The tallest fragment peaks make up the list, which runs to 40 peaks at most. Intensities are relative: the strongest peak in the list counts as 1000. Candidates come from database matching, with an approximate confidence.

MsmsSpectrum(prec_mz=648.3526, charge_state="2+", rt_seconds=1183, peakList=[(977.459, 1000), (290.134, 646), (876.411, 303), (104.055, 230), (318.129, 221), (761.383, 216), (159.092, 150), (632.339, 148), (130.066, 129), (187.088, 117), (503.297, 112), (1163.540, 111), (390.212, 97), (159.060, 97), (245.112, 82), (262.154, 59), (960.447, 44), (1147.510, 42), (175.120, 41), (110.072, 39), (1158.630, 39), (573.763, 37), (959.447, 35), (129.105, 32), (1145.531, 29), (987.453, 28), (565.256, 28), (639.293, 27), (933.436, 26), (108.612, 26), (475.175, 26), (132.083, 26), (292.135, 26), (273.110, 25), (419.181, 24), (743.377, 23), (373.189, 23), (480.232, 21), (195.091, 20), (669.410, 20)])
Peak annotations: 175.120 (y1 +R), 669.410 (y6), 1158.630 (y11), 195.091 (b2 +HG), 110.072 (immonium H)
First choice: HGADFVLVAPNR
Confidence in the match: good, 90%
Modifications: none; Elemental formula: C58H90N18O16; Monoisotopic mass: 1294.6782 Da; Share of listed intensity explained: 4%; Cleavages seen: 4 of 11; Source protein: DNA-directed RNA polymerase subunit beta (rpoB, A0A8S0VVU2); Location: 508-519; Taxon: Acididesulfobacillus acetoxydans; Measured neutral mass: 1294.691 Da; Residues the ladder does not order: A3-V6, L7-N11
Likely interfering peptide: MWTDEEIQSR (2+, m/z 647.79): 262.154 (y2), 318.129 (b2), 390.212 (y3), 503.297 (y4), 632.339 (y5), 761.383 (y6), 876.411 (y7), 977.459 (y8), 1163.540 (y9)

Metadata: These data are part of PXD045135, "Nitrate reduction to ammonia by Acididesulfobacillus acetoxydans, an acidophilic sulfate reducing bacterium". Sample origin: Acididesulfobacillus acetoxydans. Conditions of this sample: strain: DSM 29876; material: cells; medium: anoxic basal medium with glycerol and yeast extract; time: mid-exponential phase; treatment: nitrate as electron acceptor (20 mM nitrate). Enzyme used for proteolysis: trypsin. Instrument: Orbitrap Exploris 480 (fragmentation by HCD).